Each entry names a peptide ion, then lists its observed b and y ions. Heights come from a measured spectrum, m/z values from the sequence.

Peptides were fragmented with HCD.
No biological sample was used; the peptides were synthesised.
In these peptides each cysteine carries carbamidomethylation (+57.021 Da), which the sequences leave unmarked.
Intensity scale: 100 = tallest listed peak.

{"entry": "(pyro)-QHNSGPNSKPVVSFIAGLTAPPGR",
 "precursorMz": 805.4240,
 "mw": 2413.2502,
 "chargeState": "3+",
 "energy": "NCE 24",
 "m_z": [175.119, 249.098, 329.193, 356.211, 363.141, 420.240, 426.246, 450.173, 476.782, 497.283, 507.195, 565.273, 598.331, 614.807, 658.323, 711.415, 718.290, 731.857, 768.436, 788.399, 823.918, 839.473, 852.429, 908.971, 933.417, 952.557, 954.539, 959.495, 983.049, 995.013, 1026.565, 1083.587, 1099.626, 1129.538, 1186.658, 1228.607, 1285.726, 1315.639, 1462.707, 1575.791],
 "relInt": [3, 4, 3, 1, 4, 1, 100, 6, 2, 34, 6, 3, 50, 6, 9, 15, 5, 23, 64, 31, 30, 51, 31, 13, 4, 12, 5, 10, 2, 7, 3, 2, 4, 3, 6, 5, 2, 2, 2, 2],
 "assignment": ["y1+", "b2+", "y3+", "y7++", "b3+", "y9++", "y4+", "b4+", "y10++", "y5+", "b5+", "b11++", "y6+", "b12++", "b13++", "y7+", "b7+", "b14++", "y8+", "b15++", "b16++", "y9+", "b17++", "b18++", "b9+", "y10+", "y19++", "b19++", "y20++", "b20++", "y21++", "y22++", "y11+", "b11+", "y12+", "b12+", "y13+", "b13+", "b14+", "b15+"]}

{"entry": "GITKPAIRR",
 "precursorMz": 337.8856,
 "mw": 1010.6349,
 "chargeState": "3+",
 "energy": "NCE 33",
 "m_z": [171.113, 175.119, 258.174, 306.701, 331.220, 370.748, 421.272, 444.304, 515.341, 612.394],
 "relInt": [7, 46, 2, 100, 2, 20, 51, 2, 6, 46],
 "assignment": ["b2+", "y1+", "y4++", "y5++", "y2+", "y6++", "y7++", "y3+", "y4+", "y5+"]}

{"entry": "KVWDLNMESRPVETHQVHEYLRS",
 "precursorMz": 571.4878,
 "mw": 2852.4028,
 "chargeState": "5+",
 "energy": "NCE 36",
 "m_z": [106.050, 228.171, 262.151, 375.235, 390.200, 402.704, 414.250, 423.883, 452.238, 508.747, 516.267, 529.277, 532.271, 538.298, 584.304, 584.797, 608.302, 613.315, 630.314, 635.320, 642.361, 650.988, 656.329, 667.341, 699.842, 700.009, 728.374, 738.024, 749.376, 756.404, 775.718, 797.902, 804.400, 814.061, 843.419, 887.444, 903.468, 919.469, 1031.527],
 "relInt": [26, 26, 26, 30, 22, 63, 15, 19, 15, 7, 19, 100, 11, 63, 19, 41, 7, 85, 7, 30, 30, 26, 93, 70, 7, 63, 4, 37, 4, 15, 11, 19, 81, 22, 4, 4, 44, 4, 19],
 "assignment": ["y1+", "b2+", "y2+", "y3+", "y9+++", "y6++", "b3+", "y10+++", "y7++", "b8++", "y8++", "b4+", "y13+++", "y4+", "y14+++", "y9++", "b15+++", "y15+++", "b10++", "y10++", "b5+", "b16+++", "y16+++", "y5+", "y11++", "y17+++", "b12++", "y18+++", "y12++", "b6+", "y19+++", "y13++", "y6+", "y20+++", "b14++", "b7+", "y7+", "y15++", "y8+"]}

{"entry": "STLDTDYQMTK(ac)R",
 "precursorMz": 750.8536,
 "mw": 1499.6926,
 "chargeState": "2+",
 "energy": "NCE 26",
 "m_z": [175.119, 189.087, 302.171, 345.224, 417.198, 446.272, 518.246, 577.313, 633.273, 656.814, 705.371, 868.435, 983.461, 1084.509, 1199.536, 1312.620],
 "relInt": [12, 44, 6, 10, 29, 38, 10, 58, 8, 24, 68, 91, 70, 85, 100, 26],
 "assignment": ["y1+", "b2+", "b3+", "y2+", "b4+", "y3+", "b5+", "y4+", "b6+", "y10++", "y5+", "y6+", "y7+", "y8+", "y9+", "y10+"]}

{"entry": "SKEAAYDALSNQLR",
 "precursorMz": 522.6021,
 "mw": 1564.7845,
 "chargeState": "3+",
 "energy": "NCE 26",
 "m_z": [175.119, 216.134, 288.203, 309.172, 345.177, 365.714, 383.174, 416.214, 416.262, 418.693, 487.251, 518.751, 530.305, 617.337, 650.314, 730.421, 765.341, 801.458, 836.378, 916.485, 949.463],
 "relInt": [5, 3, 6, 5, 2, 6, 8, 1, 7, 5, 7, 1, 22, 100, 6, 22, 19, 6, 40, 3, 5],
 "assignment": ["y1+", "b2+", "y2+", "y5++", "b3+", "y6++", "b7++", "b4+", "y3+", "b8++", "b5+", "b10++", "y4+", "y5+", "b6+", "y6+", "b7+", "y7+", "b8+", "y8+", "b9+"]}

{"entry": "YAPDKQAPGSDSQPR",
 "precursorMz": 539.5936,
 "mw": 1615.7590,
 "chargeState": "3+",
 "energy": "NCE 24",
 "m_z": [235.108, 272.172, 387.693, 422.201, 457.720, 487.262, 585.797, 602.289, 643.310, 689.321, 691.837, 727.355, 746.343, 774.378, 843.396, 914.433, 1042.491],
 "relInt": [22, 1, 1, 17, 1, 3, 3, 2, 3, 2, 100, 6, 4, 5, 10, 2, 1],
 "assignment": ["b2+", "y2+", "b7++", "y8++", "y9++", "y4+", "y11++", "y5+", "y12++", "y6+", "y13++", "y14++", "y7+", "b7+", "y8+", "y9+", "y10+"]}

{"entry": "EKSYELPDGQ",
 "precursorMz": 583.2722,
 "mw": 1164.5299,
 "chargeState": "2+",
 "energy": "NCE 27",
 "m_z": [147.076, 204.098, 258.145, 319.125, 345.177, 416.178, 508.240, 529.262, 637.283, 658.304, 750.367, 847.420, 962.447, 1019.468],
 "relInt": [15, 15, 4, 5, 2, 100, 3, 23, 8, 1, 22, 1, 6, 5],
 "assignment": ["y1+", "y2+", "b2+", "y3+", "b3+", "y4+", "b4+", "y5+", "b5+", "y6+", "b6+", "b7+", "b8+", "b9+"]}

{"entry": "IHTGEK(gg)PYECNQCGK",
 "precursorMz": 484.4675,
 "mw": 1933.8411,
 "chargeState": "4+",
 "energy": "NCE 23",
 "m_z": [147.113, 204.134, 246.615, 251.150, 269.635, 303.637, 347.510, 352.198, 364.165, 383.652, 390.524, 390.704, 409.219, 439.230, 443.868, 448.173, 481.882, 492.223, 520.762, 524.568, 529.705, 538.262, 578.232, 585.283, 606.266, 665.298, 699.300, 722.320, 766.297, 780.400, 786.349, 895.340, 1058.403],
 "relInt": [5, 12, 3, 17, 4, 3, 2, 4, 41, 9, 6, 86, 3, 13, 2, 5, 5, 21, 31, 4, 4, 15, 100, 34, 24, 15, 7, 12, 10, 7, 4, 4, 2],
 "assignment": ["y1+", "y2+", "y4++", "b2+", "b5++", "y5++", "b8+++", "b3+", "y3+", "y6++", "b9+++", "b6++", "b4+", "b7++", "b10+++", "y7++", "b11+++", "y4+", "b8++", "b12+++", "y8++", "b5+", "y9++", "b9++", "y5+", "b10++", "y10++", "b11++", "y6+", "b6+", "b12++", "y7+", "y8+"]}

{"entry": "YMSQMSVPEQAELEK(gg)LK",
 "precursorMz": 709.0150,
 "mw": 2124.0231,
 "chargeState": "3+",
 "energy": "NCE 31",
 "m_z": [147.113, 260.197, 295.111, 372.734, 382.143, 472.774, 502.335, 510.202, 631.377, 641.242, 649.851, 699.385, 728.274, 744.461, 808.422, 827.343, 873.504, 915.967, 944.541, 1053.438, 1072.600, 1201.642, 1298.695, 1397.763],
 "relInt": [11, 10, 22, 2, 6, 2, 22, 7, 35, 6, 100, 9, 6, 38, 2, 12, 41, 2, 52, 3, 21, 10, 59, 2],
 "assignment": ["y1+", "y2+", "b2+", "y5++", "b3+", "y7++", "y3+", "b4+", "y4+", "b5+", "y10++", "y11++", "b6+", "y5+", "y13++", "b7+", "y6+", "y15++", "y7+", "b9+", "y8+", "y9+", "y10+", "y11+"]}

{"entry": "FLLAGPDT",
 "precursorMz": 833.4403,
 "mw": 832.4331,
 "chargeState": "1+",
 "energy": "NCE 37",
 "m_z": [120.066, 235.092, 261.160, 332.145, 374.244, 389.167, 445.281, 460.204, 573.288],
 "relInt": [1, 9, 100, 63, 11, 27, 2, 5, 2],
 "assignment": ["y1+", "y2+", "b2+", "y3+", "b3+", "y4+", "b4+", "y5+", "y6+"]}

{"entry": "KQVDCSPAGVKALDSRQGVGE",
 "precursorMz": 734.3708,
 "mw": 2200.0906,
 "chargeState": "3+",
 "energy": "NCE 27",
 "m_z": [148.060, 205.082, 356.229, 471.256, 580.307, 621.319, 677.861, 732.363, 735.375, 742.397, 847.390, 865.928, 923.442, 943.430, 960.474, 972.976, 1031.512, 1037.005, 1042.499, 1159.607],
 "relInt": [11, 11, 11, 11, 33, 33, 11, 67, 44, 22, 33, 33, 67, 22, 44, 100, 56, 78, 44, 11],
 "assignment": ["y1+", "y2+", "b3+", "b4+", "y11++", "b12++", "b13++", "y7+", "b14++", "y15++", "y8+", "y17++", "y18++", "b9+", "y9+", "y19++", "y10+", "y20++", "b10+", "y11+"]}